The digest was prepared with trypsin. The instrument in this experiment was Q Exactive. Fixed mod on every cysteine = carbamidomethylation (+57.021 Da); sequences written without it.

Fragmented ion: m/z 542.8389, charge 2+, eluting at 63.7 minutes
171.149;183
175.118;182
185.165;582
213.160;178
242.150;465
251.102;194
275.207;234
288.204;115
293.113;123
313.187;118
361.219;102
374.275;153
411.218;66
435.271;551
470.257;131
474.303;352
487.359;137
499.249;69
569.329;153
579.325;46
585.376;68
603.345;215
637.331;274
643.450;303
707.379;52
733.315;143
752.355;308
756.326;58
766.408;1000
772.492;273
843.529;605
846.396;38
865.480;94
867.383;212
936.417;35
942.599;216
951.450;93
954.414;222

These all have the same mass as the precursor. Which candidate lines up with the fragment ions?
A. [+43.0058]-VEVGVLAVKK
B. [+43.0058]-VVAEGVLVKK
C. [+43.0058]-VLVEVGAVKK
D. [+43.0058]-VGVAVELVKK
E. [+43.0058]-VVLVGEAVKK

B
Matched b and y ions by option: 3 for A, 10 for B, 3 for C, 4 for D and 5 for E.

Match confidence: very likely, 85%
Peak assignments: 275.207: y2, 374.275: y3, 487.359: y4, 643.450: y6, 772.492: y7, 843.529: y8, 942.599: y9, 242.150: b2, 313.187: b3, 499.249: b5